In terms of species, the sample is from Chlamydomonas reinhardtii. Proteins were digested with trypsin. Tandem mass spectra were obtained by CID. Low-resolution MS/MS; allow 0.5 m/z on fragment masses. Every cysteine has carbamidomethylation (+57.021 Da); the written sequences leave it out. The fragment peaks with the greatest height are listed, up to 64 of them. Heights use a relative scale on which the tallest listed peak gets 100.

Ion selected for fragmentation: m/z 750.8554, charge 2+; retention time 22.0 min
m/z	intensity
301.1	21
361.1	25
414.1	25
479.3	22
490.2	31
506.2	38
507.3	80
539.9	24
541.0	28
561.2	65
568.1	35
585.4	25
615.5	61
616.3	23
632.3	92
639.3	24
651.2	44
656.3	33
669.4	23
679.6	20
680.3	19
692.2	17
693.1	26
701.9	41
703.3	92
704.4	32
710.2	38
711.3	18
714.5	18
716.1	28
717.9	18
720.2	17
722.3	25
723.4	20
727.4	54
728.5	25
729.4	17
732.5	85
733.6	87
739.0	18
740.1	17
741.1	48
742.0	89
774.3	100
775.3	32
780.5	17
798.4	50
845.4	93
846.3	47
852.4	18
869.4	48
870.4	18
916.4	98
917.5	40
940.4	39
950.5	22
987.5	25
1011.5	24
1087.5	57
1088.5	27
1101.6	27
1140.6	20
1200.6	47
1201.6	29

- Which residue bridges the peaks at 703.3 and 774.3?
  A difference of 71.0 is observed; it matches alanine (A), residue mass 71.0.

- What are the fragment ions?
  y3 361.1, y4 490.2, y5 561.2, y6 632.3, y7 703.3, y8 774.3, y9 845.4, y10 916.4, y11 987.5, y12 1101.6, y13^2 615.5, b6 585.4, b7 656.3, b8 727.4, b9 798.4, b10 869.4, b11 940.4, b12 1011.5, b13 1140.6, b7-NH3 639.3, b10-NH3 852.4, precursor-H2O^2 742.0, y7 M+1 704.4, b8 M+1 728.5, y8 M+1 775.3, y9 M+1 846.3, b10 M+1 870.4, y10 M+1 917.5

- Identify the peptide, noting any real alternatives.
  1. AAEQNAAAAAAAEGER	99%